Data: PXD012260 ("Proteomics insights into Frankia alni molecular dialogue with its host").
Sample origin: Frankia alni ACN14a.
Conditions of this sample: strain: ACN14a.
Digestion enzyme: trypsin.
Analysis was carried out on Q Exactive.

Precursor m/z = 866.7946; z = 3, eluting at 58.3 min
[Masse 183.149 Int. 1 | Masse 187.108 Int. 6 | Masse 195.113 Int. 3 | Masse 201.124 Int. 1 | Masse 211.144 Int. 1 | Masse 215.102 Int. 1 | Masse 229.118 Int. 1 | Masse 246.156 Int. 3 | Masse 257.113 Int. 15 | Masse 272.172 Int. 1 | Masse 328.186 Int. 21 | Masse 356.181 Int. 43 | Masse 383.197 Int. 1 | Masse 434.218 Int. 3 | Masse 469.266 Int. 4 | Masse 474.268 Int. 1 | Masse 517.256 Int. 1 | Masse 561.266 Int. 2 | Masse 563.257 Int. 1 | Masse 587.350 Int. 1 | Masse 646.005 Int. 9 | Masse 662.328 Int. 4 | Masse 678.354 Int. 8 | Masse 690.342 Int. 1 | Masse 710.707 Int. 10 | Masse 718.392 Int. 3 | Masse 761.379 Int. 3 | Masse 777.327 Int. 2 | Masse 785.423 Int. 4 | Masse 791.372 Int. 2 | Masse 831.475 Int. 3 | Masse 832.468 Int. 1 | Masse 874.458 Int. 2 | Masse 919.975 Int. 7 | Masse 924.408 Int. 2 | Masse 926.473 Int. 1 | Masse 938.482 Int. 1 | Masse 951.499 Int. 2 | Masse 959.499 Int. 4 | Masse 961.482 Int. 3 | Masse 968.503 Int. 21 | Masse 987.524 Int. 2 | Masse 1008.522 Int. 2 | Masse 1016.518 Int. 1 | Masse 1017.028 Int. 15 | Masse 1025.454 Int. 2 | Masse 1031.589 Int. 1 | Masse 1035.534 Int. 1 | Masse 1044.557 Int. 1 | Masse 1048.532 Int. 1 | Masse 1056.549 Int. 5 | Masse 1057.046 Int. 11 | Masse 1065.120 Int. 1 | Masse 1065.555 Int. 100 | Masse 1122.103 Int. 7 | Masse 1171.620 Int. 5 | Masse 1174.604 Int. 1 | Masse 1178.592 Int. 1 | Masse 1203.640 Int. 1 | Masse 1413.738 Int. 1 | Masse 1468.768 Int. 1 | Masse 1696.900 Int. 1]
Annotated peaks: 434.218 is y3, 563.257 is y4, 662.328 is y5, 791.372 is y6, 961.482 is y8, 1171.620 is y10, 1413.738 is y12, 785.423 is y13^2+, 919.975 is y16^2+, 968.503 is y17^2+, 1017.028 is y18^2+, 1065.555 is y19^2+, 1122.103 is y20^2+, 257.113 is b2, 356.181 is b3, 469.266 is b4, 1056.549 is y9-H2O, 959.499 is y17-H2O^2+, 1008.522 is y18-NH3^2+, 1057.046 is y19-NH3^2+, 229.118 is a2, 328.186 is a3, 183.149 is internal LP-CO, 187.108 is internal DV-CO, 195.113 is internal PP, 211.144 is internal LP, 215.102 is internal DV, 561.266 is internal PPPPGD
Best hit: [Acetyl]-VDVLPPPPGDRIEPIGIEVEMQR, very strong
Modified residues: acetylation on the N-terminus; Chemical formula: C115H188N30O36S; Calculated mass: 2597.3523 Da; Matched intensity: 80%; Bonds covered: 14 of 22; Protein's organism: Frankia alni; Residues the ladder does not order: V1-D2, P8-D10, I12-E13, P14-I15, G16-I17, M21-R23